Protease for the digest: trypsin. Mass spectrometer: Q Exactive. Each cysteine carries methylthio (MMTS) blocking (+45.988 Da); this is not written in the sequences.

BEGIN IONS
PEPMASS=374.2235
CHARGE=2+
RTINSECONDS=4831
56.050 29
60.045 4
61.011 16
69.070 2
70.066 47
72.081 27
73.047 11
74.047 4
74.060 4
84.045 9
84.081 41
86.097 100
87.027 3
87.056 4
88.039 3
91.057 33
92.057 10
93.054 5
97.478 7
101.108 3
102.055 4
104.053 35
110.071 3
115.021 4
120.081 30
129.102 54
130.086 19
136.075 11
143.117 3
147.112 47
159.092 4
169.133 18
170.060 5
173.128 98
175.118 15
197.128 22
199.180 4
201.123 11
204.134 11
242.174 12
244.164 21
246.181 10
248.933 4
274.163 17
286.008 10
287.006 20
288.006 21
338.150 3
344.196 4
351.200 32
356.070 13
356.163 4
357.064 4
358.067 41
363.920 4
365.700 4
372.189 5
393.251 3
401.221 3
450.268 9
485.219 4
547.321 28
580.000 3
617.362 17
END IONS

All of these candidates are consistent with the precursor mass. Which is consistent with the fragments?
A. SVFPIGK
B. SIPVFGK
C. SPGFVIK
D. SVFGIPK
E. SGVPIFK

B; SIPVFGK. In terms of matched b and y ions, the counts are 2 for A, 7 for B, 1 for C, 2 for D and 1 for E.

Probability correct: 98%
Identified fragments:
m/z 147.112: y1
m/z 204.134: y2
m/z 351.200: y3
m/z 450.268: y4
m/z 547.321: y5
m/z 274.163: y5^2+
m/z 201.123: b2
m/z 129.102: y1-H2O
m/z 130.086: y1-NH3
m/z 60.045: a1
m/z 173.128: a2
m/z 169.133: internal PV-CO
m/z 197.128: internal PV
m/z 344.196: internal PVF
m/z 70.066: immonium P
m/z 72.081: immonium V
m/z 84.081: immonium K-NH3
m/z 86.097: immonium L/I
m/z 101.108: immonium K
m/z 120.081: immonium F